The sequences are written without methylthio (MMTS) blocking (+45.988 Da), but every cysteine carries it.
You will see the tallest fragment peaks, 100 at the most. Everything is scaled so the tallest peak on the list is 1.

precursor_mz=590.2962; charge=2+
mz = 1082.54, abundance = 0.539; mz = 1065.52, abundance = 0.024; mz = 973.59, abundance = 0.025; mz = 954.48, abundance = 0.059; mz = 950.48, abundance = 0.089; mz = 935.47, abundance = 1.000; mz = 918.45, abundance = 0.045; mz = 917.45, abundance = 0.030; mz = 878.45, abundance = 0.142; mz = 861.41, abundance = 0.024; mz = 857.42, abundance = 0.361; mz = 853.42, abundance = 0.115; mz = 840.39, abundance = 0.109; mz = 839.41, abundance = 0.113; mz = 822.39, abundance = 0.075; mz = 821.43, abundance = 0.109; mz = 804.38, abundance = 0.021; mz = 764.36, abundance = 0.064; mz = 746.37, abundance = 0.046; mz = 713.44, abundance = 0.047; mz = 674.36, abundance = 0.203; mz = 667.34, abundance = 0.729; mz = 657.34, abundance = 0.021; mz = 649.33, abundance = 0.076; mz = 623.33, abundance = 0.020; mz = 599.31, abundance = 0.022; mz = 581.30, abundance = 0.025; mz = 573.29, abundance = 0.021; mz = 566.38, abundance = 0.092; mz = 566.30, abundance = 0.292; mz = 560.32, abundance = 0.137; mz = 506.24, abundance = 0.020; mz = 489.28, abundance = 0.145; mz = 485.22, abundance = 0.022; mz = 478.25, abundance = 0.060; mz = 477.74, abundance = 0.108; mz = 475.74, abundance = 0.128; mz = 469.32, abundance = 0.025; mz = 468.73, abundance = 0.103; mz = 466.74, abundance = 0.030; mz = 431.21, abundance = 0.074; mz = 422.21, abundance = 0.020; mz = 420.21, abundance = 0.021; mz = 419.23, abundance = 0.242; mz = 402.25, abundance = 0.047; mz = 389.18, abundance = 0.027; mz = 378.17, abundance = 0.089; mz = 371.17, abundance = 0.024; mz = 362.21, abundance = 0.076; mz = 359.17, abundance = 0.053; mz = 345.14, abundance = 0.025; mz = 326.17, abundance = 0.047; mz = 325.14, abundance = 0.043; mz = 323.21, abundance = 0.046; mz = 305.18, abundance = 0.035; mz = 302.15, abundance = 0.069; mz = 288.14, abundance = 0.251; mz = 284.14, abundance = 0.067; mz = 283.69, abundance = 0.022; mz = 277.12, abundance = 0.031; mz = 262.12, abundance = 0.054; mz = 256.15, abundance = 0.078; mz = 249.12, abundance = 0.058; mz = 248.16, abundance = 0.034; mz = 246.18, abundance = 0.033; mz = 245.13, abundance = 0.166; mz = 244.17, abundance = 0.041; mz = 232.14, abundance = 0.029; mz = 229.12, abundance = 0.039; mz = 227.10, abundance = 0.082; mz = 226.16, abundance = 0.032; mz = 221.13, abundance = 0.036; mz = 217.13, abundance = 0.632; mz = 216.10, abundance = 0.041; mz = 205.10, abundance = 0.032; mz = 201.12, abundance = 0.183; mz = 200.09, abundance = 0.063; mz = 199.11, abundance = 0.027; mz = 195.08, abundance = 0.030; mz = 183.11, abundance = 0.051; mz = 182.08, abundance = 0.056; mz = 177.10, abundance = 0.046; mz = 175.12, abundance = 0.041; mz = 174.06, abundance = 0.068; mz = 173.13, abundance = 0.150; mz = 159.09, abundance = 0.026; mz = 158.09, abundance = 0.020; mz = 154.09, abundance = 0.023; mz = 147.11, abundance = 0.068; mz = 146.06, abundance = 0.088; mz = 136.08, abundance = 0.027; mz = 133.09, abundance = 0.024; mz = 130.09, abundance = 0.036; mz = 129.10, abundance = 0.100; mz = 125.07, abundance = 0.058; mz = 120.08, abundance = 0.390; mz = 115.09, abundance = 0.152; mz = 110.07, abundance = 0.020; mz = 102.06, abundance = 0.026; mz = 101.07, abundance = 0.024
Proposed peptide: PFGGFNASGLGR (near certain)
From protein: Potassium-activated aldehyde dehydrogenase, mitochondrial (ALD4, P46367)
Precursor neutral mass: 1178.578 Da
Residues the ladder does not order: G9-L10
Identified fragments:
935.47 → y(10)
217.13 → a(2)
1082.54 → y(11)
120.08 → immonium F
674.36 → y(7)
245.13 → b(2)
489.28 → y(5)
878.45 → y(9)
560.32 → y(6)
821.43 → y(8)
302.15 → b(3)
284.14 → b(3)-H2O
262.12 → int(FN)
359.17 → b(4)
402.25 → y(4)
177.10 → int(FG-CO)
918.45 → y(10)-NH3
216.10 → int(ASG)
175.12 → y(1)
205.10 → int(FG)
232.14 → y(2)
581.30 → p-H2O(2+)
1065.52 → y(11)-NH3
657.34 → y(7)-NH3
158.09 → y(1)-NH3

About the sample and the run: The sample was taken from Saccharomyces cerevisiae. The study screens AMPylated (and phosphorylated) proteins in yeast mitochondria from wild-type cells and cells lacking the SelO-family AMPylase Fmp40. Percoll-purified mitochondria from both strains were analysed label-free, alongside Trx3-myc pull-downs from both backgrounds. A role for Atp16 serine 29 modification in ATP synthase coupling was then tested with point mutants. The sample: material: mitochondria; method: Orbitrap Exploris 480, DDA positive mode. Proteins were cut into peptides with trypsin.